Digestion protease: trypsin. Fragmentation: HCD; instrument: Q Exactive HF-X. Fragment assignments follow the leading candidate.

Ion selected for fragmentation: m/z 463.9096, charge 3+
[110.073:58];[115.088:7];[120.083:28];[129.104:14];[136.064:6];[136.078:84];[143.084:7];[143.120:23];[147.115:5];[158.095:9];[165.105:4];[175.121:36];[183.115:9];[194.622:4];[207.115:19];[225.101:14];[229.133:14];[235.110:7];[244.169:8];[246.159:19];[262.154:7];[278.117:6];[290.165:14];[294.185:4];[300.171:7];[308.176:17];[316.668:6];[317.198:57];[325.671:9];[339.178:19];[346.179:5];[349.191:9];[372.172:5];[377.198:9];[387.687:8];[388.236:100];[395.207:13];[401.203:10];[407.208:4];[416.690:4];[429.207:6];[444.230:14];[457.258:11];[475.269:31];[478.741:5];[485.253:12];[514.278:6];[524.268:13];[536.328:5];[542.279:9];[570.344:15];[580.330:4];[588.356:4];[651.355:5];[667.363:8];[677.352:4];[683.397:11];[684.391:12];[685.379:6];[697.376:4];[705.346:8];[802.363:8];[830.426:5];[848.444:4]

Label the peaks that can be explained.
Imm-H (110.073) | internal AA-CO (115.088) | Imm-F (120.083) | Imm-Y (136.078) | internal AA (143.084) | a2 (143.120) | y1-NH3 (158.095) | y1 (175.121) | y4++ (194.622) | internal SF-CO (207.115) | internal HS (225.101) | y2-NH3 (229.133) | internal SF (235.110) | y2 (246.159) | b3-H2O (290.165) | y3-NH3 (300.171) | b3 (308.176) | y3 (317.198) | internal HSF (372.172) | b4-H2O (377.198) | y4 (388.236) | b4 (395.207) | y11+++ (407.208) | y5-H2O (457.258) | y5 (475.269) | b5-H2O (524.268) | b5 (542.279) | y6-H2O (570.344) | y6 (588.356) | y7-H2O (667.363) | a6 (677.352) | y7 (685.379) | b6 (705.346) | b7 (802.363) | y8-H2O (830.426) | y8 (848.444)

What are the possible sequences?
GIHSFYN[Ammonia-loss]LSAAAR (confidence 0.90)